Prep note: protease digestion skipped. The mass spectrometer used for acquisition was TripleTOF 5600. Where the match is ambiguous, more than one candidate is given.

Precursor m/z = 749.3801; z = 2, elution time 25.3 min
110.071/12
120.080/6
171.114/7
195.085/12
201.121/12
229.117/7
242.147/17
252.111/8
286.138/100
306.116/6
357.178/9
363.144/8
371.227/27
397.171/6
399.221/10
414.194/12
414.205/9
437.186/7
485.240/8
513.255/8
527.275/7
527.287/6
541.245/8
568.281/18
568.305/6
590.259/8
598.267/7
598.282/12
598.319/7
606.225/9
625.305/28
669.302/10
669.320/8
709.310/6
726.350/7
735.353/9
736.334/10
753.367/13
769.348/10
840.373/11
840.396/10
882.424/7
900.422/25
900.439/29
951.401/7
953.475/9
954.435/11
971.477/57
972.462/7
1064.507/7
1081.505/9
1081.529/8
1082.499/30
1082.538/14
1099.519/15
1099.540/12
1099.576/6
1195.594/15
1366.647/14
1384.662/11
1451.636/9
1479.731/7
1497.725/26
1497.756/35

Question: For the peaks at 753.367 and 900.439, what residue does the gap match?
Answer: The distance between the peaks is 147.072, which fits the residue mass of phenylalanine (F), 147.068.

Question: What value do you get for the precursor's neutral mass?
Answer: 1496.746 Da, the result of (m/z minus 1.00728) times 2.

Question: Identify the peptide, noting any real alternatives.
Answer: IGDLQAFQGHGAGNL (very strong, 99%)

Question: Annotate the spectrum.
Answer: b3 286.14, y10 971.48, parent 1497.76, y11-17 1082.50, y9 900.44, y7 625.31, a4 371.23, y6 568.28, int LQ 242.15, y11 1099.52, b12 1195.59, b14 1366.65, y8 753.37, b12(2+) 598.28, int GH 195.09, y5-17 414.19, H immonium 110.07, y14 1384.66, y10-17 954.44, y8-17 736.33, b4 399.22, y4-17 357.18, int GHG 252.11, b6 598.32, y2-17 229.12, b2 171.11, b5 527.29, F immonium 120.08

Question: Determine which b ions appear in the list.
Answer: b2, b3, b4, b5, b6, b12 and b14.